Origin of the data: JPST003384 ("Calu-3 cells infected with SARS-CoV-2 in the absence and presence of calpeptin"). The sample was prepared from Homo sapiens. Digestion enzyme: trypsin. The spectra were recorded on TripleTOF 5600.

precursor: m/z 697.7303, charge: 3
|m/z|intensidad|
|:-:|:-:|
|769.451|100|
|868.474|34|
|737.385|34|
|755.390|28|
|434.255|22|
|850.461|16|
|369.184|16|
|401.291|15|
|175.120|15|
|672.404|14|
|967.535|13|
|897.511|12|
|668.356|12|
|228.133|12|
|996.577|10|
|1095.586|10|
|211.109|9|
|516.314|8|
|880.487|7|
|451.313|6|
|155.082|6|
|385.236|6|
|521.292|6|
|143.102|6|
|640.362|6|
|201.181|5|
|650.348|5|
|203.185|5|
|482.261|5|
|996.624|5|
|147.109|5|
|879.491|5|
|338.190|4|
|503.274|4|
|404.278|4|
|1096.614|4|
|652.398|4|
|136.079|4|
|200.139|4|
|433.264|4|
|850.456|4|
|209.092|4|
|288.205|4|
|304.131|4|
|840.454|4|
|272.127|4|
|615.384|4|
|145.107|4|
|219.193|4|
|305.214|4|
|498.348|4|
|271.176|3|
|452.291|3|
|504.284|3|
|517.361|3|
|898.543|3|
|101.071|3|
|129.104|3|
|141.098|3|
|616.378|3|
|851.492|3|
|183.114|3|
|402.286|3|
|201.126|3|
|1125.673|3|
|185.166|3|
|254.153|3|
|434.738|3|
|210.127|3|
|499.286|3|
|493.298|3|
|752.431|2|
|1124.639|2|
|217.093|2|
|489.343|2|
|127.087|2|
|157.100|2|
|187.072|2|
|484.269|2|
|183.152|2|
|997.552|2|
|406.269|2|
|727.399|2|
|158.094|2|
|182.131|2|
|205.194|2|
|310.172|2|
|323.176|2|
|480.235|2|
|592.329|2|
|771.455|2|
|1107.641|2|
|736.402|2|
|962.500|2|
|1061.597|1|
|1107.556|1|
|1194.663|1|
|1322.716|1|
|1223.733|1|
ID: [iTRAQ8plex]-ESFSLVQVQPGVDIIR [near certain, 99%]
Mass error: +0.6 ppm
Backbone bonds with an ion: 15 of 15
Protein match: Large proline-rich protein BAG6 (BAG6, P46379)
Protein positions: 821-836
Protein's organism: Homo sapiens
Stretches of unproven order: none
Peaks accounted for:
mz,ion
101.071,imm(Q)
127.087,internal PG-CO
155.082,internal PG
158.094,y1-NH3
175.120,y1
200.139,internal VQ-CO
228.133,internal VQ
271.176,y2-NH3
288.205,y2
305.214,intact tag
385.236,y7++
401.291,y3
434.255,b1
482.261,internal PGVDI
493.298,a2
499.286,y4-NH3
503.274,b2-H2O
516.314,y4
521.292,b2
615.384,y5
640.362,a3
650.348,b3-H2O
668.356,b3
672.404,y6
737.385,b4-H2O
752.431,y7-NH3
755.390,b4
769.451,y7
850.461,b5-H2O
868.474,b5
879.491,y8-H2O
880.487,y8-NH3
897.511,y8
967.535,b6
996.577,y9
1095.586,b7
1124.639,y10
1194.663,b8
1223.733,y11
1322.716,b9